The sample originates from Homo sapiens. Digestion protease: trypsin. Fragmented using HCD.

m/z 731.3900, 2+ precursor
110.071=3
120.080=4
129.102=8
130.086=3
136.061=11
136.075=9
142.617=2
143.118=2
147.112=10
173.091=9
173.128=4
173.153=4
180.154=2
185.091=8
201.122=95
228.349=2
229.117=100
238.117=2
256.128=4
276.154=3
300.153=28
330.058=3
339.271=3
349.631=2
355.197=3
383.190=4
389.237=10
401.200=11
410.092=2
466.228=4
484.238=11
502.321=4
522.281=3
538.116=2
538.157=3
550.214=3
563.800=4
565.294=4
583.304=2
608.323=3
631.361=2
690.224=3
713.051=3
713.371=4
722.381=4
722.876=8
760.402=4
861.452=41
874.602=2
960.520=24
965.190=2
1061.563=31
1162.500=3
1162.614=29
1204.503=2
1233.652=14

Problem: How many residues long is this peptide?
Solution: Number of residues: 13.

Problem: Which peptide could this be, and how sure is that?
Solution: N(+0.98)LATTVTEEILEK
Match confidence: very likely

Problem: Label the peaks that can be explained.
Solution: 229.117 [b2]; 201.122 [a2]; 861.452 [y7]; 1061.563 [y9]; 1162.614 [y10]; 300.153 [b3]; 960.520 [y8]; 1233.652 [y11]; 484.238 [b5-H2O]; 401.200 [b4]; 389.237 [y3]; 147.112 [y1]; 173.091 [int AT]; 129.102 [y1-H2O]; 722.876 [precursor-NH3^2]; 383.190 [b4-H2O]; 722.381 [precursor-H2O^2]; 502.321 [y4]; 760.402 [y6]; 608.323 [y11-H2O^2]; 276.154 [y2]; 522.281 [y9-H2O^2]; 130.086 [y1-NH3]; 583.304 [b6-H2O]; 631.361 [y5]

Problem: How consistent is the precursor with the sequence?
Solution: Since the calculated m/z is 731.3878, the error works out to +3.0 ppm.